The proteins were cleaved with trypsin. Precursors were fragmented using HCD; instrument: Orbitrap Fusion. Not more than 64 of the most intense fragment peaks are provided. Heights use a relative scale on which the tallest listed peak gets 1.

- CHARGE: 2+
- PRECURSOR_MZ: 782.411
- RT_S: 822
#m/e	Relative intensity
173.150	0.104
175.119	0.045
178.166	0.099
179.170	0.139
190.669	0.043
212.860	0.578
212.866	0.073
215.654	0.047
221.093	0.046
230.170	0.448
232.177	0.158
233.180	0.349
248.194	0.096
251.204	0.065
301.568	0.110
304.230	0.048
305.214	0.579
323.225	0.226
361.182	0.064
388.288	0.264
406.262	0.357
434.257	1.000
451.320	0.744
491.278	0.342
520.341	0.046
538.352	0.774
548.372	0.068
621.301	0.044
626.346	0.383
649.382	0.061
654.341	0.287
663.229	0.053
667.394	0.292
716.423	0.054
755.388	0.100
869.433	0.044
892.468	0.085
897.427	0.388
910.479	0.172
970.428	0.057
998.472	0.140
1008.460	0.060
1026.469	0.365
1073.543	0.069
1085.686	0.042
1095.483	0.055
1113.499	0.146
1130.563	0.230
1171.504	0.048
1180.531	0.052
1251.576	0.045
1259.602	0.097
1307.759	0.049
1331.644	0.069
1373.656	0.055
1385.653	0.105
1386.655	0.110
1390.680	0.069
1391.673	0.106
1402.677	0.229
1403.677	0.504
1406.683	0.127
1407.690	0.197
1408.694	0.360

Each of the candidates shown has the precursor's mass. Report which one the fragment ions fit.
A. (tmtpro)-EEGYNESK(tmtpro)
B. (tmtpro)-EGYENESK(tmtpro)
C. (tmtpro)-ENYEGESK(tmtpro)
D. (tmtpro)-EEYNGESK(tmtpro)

B, i.e. (tmtpro)-EGYENESK(tmtpro).

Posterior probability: 0.99
Annotated peaks: int. GY = 221.093, intact tag = 305.214, a1+ = 406.262, b1+ = 434.257, y1+ = 451.320, b2+ = 491.278, y2-H2O+ = 520.341, y2+ = 538.352, a3+ = 626.346, y3-H2O+ = 649.382, b3+ = 654.341, y3+ = 667.394, a5+ = 869.433, y5-H2O+ = 892.468, b5+ = 897.427, y5+ = 910.479, a6+ = 998.472, b6-H2O+ = 1008.460, b6+ = 1026.469, y6+ = 1073.543, b7-H2O+ = 1095.483, b7+ = 1113.499, y7+ = 1130.563